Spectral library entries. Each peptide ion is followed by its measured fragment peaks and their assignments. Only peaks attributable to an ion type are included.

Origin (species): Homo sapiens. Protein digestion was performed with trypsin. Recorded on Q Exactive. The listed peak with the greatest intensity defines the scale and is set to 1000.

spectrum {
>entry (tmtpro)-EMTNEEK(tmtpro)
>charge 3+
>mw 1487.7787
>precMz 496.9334
Mass Abund Ion
451.319 1000 y(1)
565.295 499 b(2)
434.257 439 b(1)
580.362 384 y(2)
666.345 298 b(3)
780.386 290 b(4)
648.333 168 b(3)-H2O
709.405 131 y(3)
562.354 119 y(2)-H2O
892.407 54 b(5)-NH3
691.395 47 y(3)-H2O
547.286 44 b(2)-H2O
406.259 29 a(1)
}
Probability: 99%

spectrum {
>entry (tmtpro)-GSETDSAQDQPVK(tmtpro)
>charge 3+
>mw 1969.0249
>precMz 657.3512
Mass Abund Ion
647.440 1000 y(3)
952.456 585 b(7)
451.319 458 y(1)
794.383 330 b(5)
881.416 229 b(6)
863.403 157 b(6)-H2O
550.388 148 y(2)
890.528 134 y(5)
758.479 114 y(4)-NH3
679.355 106 b(4)
}
Probability: 99%

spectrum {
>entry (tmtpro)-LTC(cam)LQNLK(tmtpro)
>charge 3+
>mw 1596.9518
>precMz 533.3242
Mass Abund Ion
451.319 1000 y(1)
679.375 981 b(3)
792.459 455 b(4)
678.445 429 y(3)
564.402 302 y(2)
519.345 257 b(2)
418.297 205 b(1)
661.419 180 y(3)-NH3
789.477 168 y(4)-NH3
501.335 144 b(2)-H2O
651.381 108 a(3)
920.517 106 b(5)
764.465 83 a(4)
305.213 82 whole tag
806.504 50 y(4)
661.365 48 b(3)-H2O
1034.556 46 b(6)
390.305 28 a(1)
}
Probability: 99%